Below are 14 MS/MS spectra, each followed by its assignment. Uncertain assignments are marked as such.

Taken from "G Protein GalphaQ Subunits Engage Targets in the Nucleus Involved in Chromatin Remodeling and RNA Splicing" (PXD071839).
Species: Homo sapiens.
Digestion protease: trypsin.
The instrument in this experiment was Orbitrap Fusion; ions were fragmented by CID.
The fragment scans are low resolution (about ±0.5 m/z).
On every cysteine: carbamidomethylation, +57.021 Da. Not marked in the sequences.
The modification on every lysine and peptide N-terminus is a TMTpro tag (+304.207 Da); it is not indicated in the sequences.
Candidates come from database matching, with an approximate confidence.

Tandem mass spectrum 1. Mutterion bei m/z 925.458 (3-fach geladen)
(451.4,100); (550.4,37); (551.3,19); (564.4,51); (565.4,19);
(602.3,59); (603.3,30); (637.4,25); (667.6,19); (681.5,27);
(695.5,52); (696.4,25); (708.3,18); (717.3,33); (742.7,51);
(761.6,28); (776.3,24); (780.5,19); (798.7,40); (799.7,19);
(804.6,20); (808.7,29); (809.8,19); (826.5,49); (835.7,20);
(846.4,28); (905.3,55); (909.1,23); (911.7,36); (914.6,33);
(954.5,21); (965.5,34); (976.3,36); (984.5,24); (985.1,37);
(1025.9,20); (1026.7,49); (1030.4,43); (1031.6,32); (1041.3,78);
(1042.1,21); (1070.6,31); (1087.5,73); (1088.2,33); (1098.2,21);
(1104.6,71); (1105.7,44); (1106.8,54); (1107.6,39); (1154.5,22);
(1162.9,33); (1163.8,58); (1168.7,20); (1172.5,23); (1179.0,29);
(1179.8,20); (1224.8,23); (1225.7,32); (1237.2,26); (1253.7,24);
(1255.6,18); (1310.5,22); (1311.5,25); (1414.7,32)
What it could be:
- DTIGFDTLGHCFFLEDGIEQR (prob. 99%)
Elemental formula: C117[13C]7H185N29[15N]2O39S
Calculated mass: 2773.3342 Da
Cleavages seen: 10 of 20
Organism: Homo sapiens
Residues whose order the peaks leave open: D1-G4, F5-D6, T7-L8, F12-L14, G17-I18, E19-R21
Labelled peaks: 1087.5: b16^2+ | 602.3: y5 | 1106.8: y9 or b17-H2O^2+ | 695.5: y17^3+ | 911.7: y15^2+ | 717.3: y6 | 603.3: y5 isotope | 846.4: y7 | 761.6: b11^2+ | 681.5: b10^2+ | 776.3: y12^2+ | 1253.7: y10 | 1172.5: b18^2+ | 1224.8: b9 | 804.6: y13^2+

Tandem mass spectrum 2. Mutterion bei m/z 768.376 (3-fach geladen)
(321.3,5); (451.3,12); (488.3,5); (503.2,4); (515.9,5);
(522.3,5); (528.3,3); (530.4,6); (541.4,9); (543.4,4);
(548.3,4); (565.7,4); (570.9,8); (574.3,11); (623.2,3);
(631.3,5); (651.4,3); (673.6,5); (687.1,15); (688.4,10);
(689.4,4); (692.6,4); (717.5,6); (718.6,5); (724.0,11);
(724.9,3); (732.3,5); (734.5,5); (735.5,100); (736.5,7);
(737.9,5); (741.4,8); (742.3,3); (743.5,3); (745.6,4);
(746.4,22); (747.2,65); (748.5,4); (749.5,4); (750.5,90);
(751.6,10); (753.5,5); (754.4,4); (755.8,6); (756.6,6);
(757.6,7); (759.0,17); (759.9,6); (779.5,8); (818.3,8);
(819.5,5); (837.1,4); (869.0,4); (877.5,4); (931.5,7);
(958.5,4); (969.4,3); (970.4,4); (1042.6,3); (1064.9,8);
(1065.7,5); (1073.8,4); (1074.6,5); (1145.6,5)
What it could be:
- NPDDPDTVDVIMHM[+15.9949]LDR (prob. 80%)
- NPDDPDTVDVIM[+15.9949]HMLDR (prob. 10%)
Localization is not certain.
Organism: Homo sapiens
Labelled peaks (first sequence): 746.4: b4 | 687.1: y5 or b10^2+ | 818.3: y6 | 1064.9: b16^2+ | 779.5: y13^2+ | 931.5: y7 | 515.9: y8^2+ | 631.3: b3 | 1145.6: y9 | 488.3: a2 | 958.5: b6 | 877.5: b13^2+ | 837.1: y14^2+

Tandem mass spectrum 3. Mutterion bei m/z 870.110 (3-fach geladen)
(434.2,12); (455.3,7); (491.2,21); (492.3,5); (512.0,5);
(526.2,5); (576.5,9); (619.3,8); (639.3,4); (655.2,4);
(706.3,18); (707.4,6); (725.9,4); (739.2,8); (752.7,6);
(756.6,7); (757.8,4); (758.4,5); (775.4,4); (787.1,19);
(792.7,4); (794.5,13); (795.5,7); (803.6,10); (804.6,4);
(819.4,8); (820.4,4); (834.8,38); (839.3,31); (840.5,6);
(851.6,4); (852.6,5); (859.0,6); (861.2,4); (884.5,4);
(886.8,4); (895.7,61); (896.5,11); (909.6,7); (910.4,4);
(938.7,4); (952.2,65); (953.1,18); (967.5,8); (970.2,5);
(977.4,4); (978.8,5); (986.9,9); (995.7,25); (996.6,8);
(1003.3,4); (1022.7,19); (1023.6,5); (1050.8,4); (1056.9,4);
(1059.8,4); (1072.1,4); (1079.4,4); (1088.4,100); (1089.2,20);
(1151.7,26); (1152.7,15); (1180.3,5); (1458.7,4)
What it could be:
- FQTIDIEPDIEALLSQGPSCA (prob. 90%)
Elemental formula: C108[13C]7H183N25[15N]2O39S
Calculated mass: 2607.3063 Da
Cleavages seen: 13 of 20
Organism: Homo sapiens
Residues whose order the peaks leave open: F1-I4, P8-I10, P18-S19, C20-A21
Labelled peaks: 1088.4: b17^2+ | 952.2: b14^2+ | 895.7: b13^2+ | 839.3: b12^2+ | 1151.7: b7 | 995.7: b15^2+ | 491.2: y5 | 1022.7: b6 | 706.3: y7 | 1152.7: b7 isotope | 794.5: b4 | 434.2: y4 | 803.6: b11^2+ | 576.5: b7^2+ | 819.4: y8 | 739.2: b10^2+ | 619.3: y6 | 795.5: b4 isotope | 909.6: b5 | 707.4: y7 isotope | 1180.3: b19^2+ | 492.3: y5 isotope | 1023.6: b6 isotope | 820.4: y8 isotope

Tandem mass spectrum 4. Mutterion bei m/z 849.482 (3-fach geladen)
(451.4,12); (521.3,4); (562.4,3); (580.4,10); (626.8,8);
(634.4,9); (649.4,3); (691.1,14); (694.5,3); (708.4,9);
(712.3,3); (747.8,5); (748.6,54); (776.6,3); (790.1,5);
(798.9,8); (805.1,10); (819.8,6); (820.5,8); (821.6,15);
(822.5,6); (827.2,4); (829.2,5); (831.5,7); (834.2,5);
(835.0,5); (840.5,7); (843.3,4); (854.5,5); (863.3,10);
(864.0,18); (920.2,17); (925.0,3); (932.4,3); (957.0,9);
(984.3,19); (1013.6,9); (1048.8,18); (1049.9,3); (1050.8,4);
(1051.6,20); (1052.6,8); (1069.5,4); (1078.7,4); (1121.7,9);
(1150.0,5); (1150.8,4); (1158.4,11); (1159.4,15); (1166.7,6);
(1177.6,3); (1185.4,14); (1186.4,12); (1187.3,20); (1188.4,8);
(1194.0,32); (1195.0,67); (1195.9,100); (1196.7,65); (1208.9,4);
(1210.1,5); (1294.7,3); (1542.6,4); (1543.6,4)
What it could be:
- SEIGEKQDTELQEK (prob. 99%)
Elemental formula: C91[13C]21H187N21[15N]6O38
Calculated mass: 2545.4057 Da
Cleavages seen: 11 of 13
Organism: Homo sapiens
Residues whose order the peaks leave open: S1-E2, G4-E5
Labelled peaks: 748.6: b8^2+ | 1051.6: y6 | 984.3: b12^2+ | 1048.8: b13^2+ | 920.2: b11^2+ | 821.6: y4 | 691.1: b7^2+ | 451.4: y1 | 580.4: y2 | 634.4: b3 | 1013.6: y12^2+ | 708.4: y3 | 957.0: y11^2+ | 798.9: b9^2+ | 626.8: b6^2+ | 820.5: b5 | 1052.6: y6 isotope | 822.5: y4 isotope | 1166.7: y7 | 790.1: b9-H2O^2+ | 854.5: b10-H2O^2+ | 521.3: b2 | 562.4: y2-H2O | 1294.7: y8

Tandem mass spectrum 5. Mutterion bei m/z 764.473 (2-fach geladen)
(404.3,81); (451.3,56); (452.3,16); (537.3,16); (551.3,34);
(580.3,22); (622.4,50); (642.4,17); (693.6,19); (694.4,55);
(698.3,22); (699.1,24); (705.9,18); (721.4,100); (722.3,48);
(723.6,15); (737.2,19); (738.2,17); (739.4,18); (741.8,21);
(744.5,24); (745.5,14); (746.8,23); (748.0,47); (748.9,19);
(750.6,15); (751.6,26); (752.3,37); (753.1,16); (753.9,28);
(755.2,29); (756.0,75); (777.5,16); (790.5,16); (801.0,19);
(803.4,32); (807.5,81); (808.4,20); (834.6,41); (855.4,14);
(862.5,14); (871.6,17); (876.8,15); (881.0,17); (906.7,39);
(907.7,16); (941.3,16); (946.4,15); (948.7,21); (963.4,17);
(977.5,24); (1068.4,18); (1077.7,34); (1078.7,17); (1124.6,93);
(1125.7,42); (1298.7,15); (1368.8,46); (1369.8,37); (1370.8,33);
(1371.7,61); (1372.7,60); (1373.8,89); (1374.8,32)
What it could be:
- VFAVLNEK (prob. 99%)
Elemental formula: C59[13C]14H120N12[15N]4O18
Calculated mass: 1526.9318 Da
Cleavages seen: 7 of 7
Organism: Homo sapiens
Residues whose order the peaks leave open: none
Labelled peaks: 721.4: b4 | 1124.6: y7 | 807.5: y4 | 404.3: b1 | 451.3: y1 | 694.4: y3 | 622.4: b3 | 722.3: b4 isotope | 1125.7: y7 isotope | 834.6: b5 | 906.7: y5 | 1077.7: b7 | 551.3: b2 | 977.5: y6 | 580.3: y2 | 948.7: b6 | 808.4: y4 isotope | 1078.7: b7 isotope | 452.3: y1 isotope | 907.7: y5 isotope

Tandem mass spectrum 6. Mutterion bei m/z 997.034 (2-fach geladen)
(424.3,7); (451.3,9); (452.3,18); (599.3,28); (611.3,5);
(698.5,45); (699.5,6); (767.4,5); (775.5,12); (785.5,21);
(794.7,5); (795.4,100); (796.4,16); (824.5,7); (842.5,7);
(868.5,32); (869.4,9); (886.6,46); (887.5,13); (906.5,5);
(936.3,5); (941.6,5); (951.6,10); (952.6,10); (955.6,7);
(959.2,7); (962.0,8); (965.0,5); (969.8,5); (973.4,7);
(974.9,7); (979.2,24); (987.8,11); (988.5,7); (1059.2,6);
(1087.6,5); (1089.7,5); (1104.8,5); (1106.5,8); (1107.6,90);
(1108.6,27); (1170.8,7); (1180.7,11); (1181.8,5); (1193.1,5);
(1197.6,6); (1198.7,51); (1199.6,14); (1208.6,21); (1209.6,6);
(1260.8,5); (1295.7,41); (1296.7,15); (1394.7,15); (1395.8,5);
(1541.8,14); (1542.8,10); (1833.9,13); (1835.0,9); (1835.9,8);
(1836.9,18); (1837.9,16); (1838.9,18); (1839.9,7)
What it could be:
- FFVSTPSQPSCK (prob. 99%)
Elemental formula: C78[13C]14H143N17[15N]4O25S
Calculated mass: 1992.0636 Da
Cleavages seen: 8 of 11
Organism: Homo sapiens
Residues whose order the peaks leave open: P6-Q8, P9-S10
Labelled peaks: 795.4: y4 | 1107.6: y7 | 1198.7: b8 | 886.6: b5 | 698.5: y3 or b3 | 1295.7: y9 | 868.5: b5-H2O | 599.3: b2 | 1108.6: y7 isotope | 785.5: b4 | 1208.6: y8 | 452.3: b1 | 796.4: y4 isotope | 1394.7: y10 | 1296.7: y9 isotope | 1199.6: b8 isotope | 1541.8: y11 | 887.5: b5 isotope | 1180.7: b8-H2O | 987.8: parent-H2O^2+ | 451.3: y1 | 869.4: b5-H2O isotope | 955.6: a6 | 424.3: a1 | 1209.6: y8 isotope | 611.3: y2 | 1395.8: y10 isotope | 906.5: y5-NH3 | 767.4: b4-H2O | 1089.7: y7-H2O

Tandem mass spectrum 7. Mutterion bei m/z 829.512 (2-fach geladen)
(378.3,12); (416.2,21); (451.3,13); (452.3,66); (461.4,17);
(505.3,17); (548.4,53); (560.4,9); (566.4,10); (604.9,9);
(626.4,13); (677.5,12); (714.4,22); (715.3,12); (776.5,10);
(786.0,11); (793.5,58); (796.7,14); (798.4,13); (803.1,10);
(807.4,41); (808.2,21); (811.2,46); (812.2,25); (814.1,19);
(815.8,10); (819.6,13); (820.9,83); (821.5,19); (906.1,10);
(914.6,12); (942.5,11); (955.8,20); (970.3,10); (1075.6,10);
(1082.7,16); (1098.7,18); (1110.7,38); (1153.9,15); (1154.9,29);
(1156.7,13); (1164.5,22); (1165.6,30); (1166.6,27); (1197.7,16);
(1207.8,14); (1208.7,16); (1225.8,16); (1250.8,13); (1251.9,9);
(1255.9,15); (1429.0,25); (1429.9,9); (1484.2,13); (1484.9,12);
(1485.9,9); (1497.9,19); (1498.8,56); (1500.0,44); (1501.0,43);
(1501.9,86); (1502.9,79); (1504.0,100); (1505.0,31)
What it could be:
- RVPSPTPAPK (prob. 90%)
Elemental formula: C63[13C]14H130N16[15N]4O19
Calculated mass: 1657.0172 Da
Cleavages seen: 6 of 9
Organism: Homo sapiens
Residues whose order the peaks leave open: P3-S4, P5-T6, P7-A8
Labelled peaks: 820.9: parent-H2O^2+ | 548.4: y2 | 1110.7: b8 | 1098.7: y8 | 461.4: b1 | 1197.7: y9 | 1207.8: b9 | 451.3: y1 | 914.6: y6 | 942.5: b6 | 560.4: b2

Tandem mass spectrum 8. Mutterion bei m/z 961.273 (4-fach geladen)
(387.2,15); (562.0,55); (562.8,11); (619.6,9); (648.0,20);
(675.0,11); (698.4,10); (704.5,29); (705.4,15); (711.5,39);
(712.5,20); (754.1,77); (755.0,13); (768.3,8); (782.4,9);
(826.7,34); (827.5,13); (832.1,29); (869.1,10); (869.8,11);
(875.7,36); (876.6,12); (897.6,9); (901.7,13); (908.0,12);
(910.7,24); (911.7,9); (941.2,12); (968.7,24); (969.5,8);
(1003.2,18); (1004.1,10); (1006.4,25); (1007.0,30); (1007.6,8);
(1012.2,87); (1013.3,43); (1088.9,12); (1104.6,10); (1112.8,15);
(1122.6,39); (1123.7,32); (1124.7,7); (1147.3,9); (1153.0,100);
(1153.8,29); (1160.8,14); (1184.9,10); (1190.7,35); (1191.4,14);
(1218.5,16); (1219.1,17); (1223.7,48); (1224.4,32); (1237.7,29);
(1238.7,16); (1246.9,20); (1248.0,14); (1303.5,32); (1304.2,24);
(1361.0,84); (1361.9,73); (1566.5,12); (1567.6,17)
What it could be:
- KEEEAVLVGGEWSPSLDGLDPQADPQVLVR (prob. 99%)
Elemental formula: C158[13C]14H275N39[15N]4O55
Calculated mass: 3841.0395 Da
Cleavages seen: 14 of 29
Organism: Homo sapiens
Residues whose order the peaks leave open: K1-V6, L7-V8, G10-E11, P14-L16, D17-G18, P21-Q22, P25-V27, L28-R30
Labelled peaks: 1012.2: b13^2+ | 1361.0: b20^2+ | 754.1: b8^2+ | 562.0: y10^2+ | 711.5: y6 | 1122.6: y10 | 875.7: b11^2+ | 826.7: y7 | 1123.7: y10 isotope | 1303.5: b19^2+ | 704.5: b7^2+ or y13^2+ | 1237.7: y11 | 910.7: y17^2+ | 968.7: b12^2+ | 648.0: b6^2+ | 1246.9: b18^2+ | 712.5: y6 isotope | 1238.7: y11 isotope | 1218.5: b17^2+ or y23^2+ | 387.2: y3 | 1160.8: b16^2+ | 827.5: y7 isotope | 1566.5: b24^2+ | 619.6: y11^2+ | 782.4: b9^2+ | 897.6: y8

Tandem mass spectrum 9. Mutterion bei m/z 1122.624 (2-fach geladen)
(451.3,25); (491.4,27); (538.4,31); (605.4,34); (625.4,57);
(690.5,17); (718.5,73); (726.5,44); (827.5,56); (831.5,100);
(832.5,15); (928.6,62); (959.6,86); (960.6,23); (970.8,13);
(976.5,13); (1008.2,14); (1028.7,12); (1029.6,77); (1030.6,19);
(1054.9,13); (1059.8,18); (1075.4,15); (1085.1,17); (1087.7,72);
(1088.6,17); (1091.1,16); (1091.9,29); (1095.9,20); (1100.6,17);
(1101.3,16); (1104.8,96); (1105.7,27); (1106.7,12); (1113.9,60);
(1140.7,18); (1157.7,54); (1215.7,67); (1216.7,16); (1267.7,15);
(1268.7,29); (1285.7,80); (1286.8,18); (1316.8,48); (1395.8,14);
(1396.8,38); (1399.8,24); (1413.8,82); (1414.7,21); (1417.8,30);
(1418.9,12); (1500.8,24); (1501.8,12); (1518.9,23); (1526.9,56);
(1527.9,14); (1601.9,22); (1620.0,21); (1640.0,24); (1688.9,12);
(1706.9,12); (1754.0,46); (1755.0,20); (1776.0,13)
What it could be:
- WNLLQQQTTTTSSK (prob. 99%)
Elemental formula: C86[13C]14H164N22[15N]4O31
Calculated mass: 2243.2407 Da
Cleavages seen: 13 of 13
Organism: Homo sapiens
Residues whose order the peaks leave open: none
Labelled peaks: 831.5: b4 | 959.6: b5 | 1413.8: y10 | 1285.7: y9 | 1029.6: y7 | 718.5: b3 | 1087.7: b6 | 1215.7: b7 | 928.6: y6 | 1113.9: parent-H2O^2+ | 625.4: y3 | 1526.9: y11 | 827.5: y5 | 1157.7: y8 | 1316.8: b8 | 1754.0: y13 | 726.5: y4 | 1396.8: y10-NH3 | 605.4: b2 | 538.4: y2 | 1417.8: b9 | 1268.7: y9-NH3 | 491.4: b1 | 451.3: y1 | 1500.8: b10-H2O | 1399.8: b9-H2O | 1640.0: y12 | 1518.9: b10 | 960.6: b5 isotope | 1601.9: b11-H2O | 1414.7: y10 isotope | 1620.0: b11 | 1755.0: y13 isotope | 1030.6: y7 isotope | 1286.8: y9 isotope | 1059.8: a6 | 1140.7: y8-NH3 | 1088.6: b6 isotope | 690.5: a3 | 1216.7: b7 isotope | 1267.7: y9-H2O | 832.5: b4 isotope | 1527.9: y11 isotope | 1395.8: y10-H2O | 1776.0: b13-H2O | 1706.9: b12 | 1688.9: b12-H2O | 1418.9: b9 isotope

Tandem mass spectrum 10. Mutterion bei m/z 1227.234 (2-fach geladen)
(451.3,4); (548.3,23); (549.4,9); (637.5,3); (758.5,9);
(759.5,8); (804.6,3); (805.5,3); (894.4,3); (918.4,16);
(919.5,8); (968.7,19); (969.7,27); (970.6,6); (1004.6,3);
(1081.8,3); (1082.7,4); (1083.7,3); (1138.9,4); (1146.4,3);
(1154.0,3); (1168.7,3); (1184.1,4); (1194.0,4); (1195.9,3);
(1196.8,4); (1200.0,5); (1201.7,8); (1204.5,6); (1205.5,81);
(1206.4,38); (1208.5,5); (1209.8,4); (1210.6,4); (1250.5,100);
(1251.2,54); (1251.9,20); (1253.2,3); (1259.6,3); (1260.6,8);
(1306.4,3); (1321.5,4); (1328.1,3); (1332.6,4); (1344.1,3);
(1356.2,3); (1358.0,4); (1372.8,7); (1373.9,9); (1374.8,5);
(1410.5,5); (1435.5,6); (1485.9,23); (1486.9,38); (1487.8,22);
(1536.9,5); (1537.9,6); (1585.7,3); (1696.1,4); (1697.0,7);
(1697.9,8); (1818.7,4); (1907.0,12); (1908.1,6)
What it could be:
- TVLWNPEDLIPLPIPK (prob. 90%)
Elemental formula: C105[13C]14H191N21[15N]4O29
Calculated mass: 2452.4591 Da
Cleavages seen: 8 of 15
Organism: Homo sapiens
Residues whose order the peaks leave open: T1-W4, P6-D8, P11-L12, P13-I14
Labelled peaks: 1485.9: b10 | 548.3: y2 | 968.7: y6 | 918.4: b5 | 549.4: y2 isotope | 758.5: y4 | 919.5: b5 isotope | 1372.8: b9 | 451.3: y1 | 1696.1: b12 | 1259.6: b8 | 1081.8: y7 | 804.6: b4

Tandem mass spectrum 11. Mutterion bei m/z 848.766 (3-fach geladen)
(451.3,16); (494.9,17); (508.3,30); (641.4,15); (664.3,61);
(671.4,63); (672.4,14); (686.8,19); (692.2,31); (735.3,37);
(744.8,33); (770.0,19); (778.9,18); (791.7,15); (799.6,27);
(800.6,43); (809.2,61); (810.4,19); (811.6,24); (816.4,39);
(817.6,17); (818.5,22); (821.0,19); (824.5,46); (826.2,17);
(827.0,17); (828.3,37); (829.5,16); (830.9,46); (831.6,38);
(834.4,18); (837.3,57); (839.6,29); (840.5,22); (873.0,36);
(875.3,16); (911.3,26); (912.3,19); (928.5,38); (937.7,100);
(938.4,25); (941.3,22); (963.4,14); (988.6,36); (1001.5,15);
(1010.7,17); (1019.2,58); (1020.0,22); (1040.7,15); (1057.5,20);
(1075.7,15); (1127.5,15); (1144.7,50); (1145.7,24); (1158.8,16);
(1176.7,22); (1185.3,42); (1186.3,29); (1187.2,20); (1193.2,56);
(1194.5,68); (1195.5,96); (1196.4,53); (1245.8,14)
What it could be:
- GSSQPNLSTSHSEQEYGK (prob. 99%)
Elemental formula: C95[13C]14H172N26[15N]4O39
Calculated mass: 2543.2749 Da
Cleavages seen: 13 of 17
Organism: Homo sapiens
Residues whose order the peaks leave open: G1-Q4, P5-N6
Labelled peaks: 937.7: b15^2+ | 671.4: y3 | 809.2: b13^2+ | 664.3: b4 | 1019.2: b16^2+ | 1144.7: y7 | 800.6: y4 | 928.5: y5 | 735.3: y10^2+ | 873.0: b14^2+ | 988.6: b7 | 744.8: b12^2+ | 508.3: y2 | 1145.7: y7 isotope | 941.3: y14^2+ | 1176.7: b9 | 1057.5: y6 | 778.9: y11^2+ | 875.3: b6 | 451.3: y1 | 1127.5: y7-NH3 | 641.4: y8^2+ | 1075.7: b8 | 672.4: y3 isotope

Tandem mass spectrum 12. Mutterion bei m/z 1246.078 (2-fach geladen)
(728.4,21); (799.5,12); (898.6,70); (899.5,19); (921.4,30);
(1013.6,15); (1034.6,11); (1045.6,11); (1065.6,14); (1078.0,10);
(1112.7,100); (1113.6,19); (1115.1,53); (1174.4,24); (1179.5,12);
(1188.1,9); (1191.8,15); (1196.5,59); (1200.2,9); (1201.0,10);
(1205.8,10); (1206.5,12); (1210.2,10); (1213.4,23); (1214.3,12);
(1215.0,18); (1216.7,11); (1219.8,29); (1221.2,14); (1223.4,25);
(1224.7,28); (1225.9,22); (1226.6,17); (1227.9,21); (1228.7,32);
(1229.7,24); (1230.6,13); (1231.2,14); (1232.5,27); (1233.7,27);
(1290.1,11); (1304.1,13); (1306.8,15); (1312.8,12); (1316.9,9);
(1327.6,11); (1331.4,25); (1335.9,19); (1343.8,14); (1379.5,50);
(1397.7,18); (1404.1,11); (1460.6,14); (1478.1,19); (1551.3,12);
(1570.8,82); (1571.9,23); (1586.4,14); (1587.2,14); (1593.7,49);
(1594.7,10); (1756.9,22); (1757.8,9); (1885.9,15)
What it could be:
- LFYAVDVDDDIWEDEVED (prob. 99%)
Elemental formula: C106[13C]7H160N20[15N]2O41
Calculated mass: 2490.1287 Da
Cleavages seen: 9 of 17
Organism: Homo sapiens
Residues whose order the peaks leave open: L1-Y3, D14-D18
Labelled peaks: 1112.7: b7 | 1570.8: b11 | 898.6: b5 | 1379.5: y11 | 1593.7: y13 | 921.4: y7 | 1571.9: b11 isotope | 1756.9: b12 | 728.4: b3 | 899.5: b5 isotope | 1113.6: b7 isotope | 1885.9: b13 | 1013.6: b6 | 1460.6: y12-H2O | 799.5: b4 | 1034.6: y8 | 1594.7: y13 isotope | 1757.8: b12 isotope

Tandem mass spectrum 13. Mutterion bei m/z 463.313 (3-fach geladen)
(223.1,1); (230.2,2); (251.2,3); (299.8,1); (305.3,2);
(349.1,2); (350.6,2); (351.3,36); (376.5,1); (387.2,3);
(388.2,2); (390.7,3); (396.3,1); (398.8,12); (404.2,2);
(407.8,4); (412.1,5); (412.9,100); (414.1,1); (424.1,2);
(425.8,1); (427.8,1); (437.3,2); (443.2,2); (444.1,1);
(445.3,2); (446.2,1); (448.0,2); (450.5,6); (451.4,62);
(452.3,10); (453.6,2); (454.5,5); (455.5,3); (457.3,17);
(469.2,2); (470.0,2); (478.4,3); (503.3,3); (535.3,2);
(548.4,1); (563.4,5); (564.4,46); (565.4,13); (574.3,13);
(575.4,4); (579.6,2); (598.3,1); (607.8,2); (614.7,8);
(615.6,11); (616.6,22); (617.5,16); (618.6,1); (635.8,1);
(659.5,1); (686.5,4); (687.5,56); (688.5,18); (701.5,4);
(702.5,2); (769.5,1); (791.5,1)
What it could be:
- VVALHLK (prob. 99%)
Elemental formula: C53[13C]14H116N12[15N]4O14
Calculated mass: 1386.9208 Da
Cleavages seen: 6 of 6
Organism: Homo sapiens
Residues whose order the peaks leave open: none
Labelled peaks: 412.9: b5^2+ | 451.4: y1 | 687.5: b4 | 564.4: y2 | 351.3: y3^2+ | 688.5: b4 isotope | 457.3: parent-H2O^3+ | 565.4: y2 isotope | 574.3: b3 | 452.3: y1 isotope | 701.5: y3 | 407.8: y4^2+ | 575.4: b3 isotope | 503.3: b2 | 404.2: b1 | 702.5: y3 isotope

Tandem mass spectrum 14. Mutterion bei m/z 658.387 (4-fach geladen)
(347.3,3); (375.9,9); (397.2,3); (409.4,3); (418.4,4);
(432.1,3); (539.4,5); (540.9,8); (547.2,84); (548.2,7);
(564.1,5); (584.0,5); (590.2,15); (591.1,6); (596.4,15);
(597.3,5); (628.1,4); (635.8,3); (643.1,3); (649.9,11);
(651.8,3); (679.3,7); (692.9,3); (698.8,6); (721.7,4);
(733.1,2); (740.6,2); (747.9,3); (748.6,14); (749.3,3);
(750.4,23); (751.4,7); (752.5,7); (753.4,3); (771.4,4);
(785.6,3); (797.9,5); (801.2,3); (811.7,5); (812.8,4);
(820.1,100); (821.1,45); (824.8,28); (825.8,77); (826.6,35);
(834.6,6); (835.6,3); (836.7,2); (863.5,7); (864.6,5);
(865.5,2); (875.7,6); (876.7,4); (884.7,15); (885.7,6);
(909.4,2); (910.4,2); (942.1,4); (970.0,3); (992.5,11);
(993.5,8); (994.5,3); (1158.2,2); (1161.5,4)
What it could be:
- AYGPGIEPTGNMVKKR (prob. 99%)
Elemental formula: C99[13C]21H199N25[15N]6O31S
Calculated mass: 2629.5196 Da
Cleavages seen: 5 of 15
Organism: Homo sapiens
Residues whose order the peaks leave open: A1-Y2, P4-G5, P8-R16
Labelled peaks: 820.1: y9^2+ | 547.2: y9^3+ | 750.4: b5 | 596.4: b3 | 884.7: y10^2+ | 590.2: y10^3+ | 992.5: b7 | 375.9: b5^2+ | 993.5: b7 isotope | 863.5: b6 | 751.4: b5 isotope | 597.3: b3 isotope | 539.4: b2 | 864.6: b6 isotope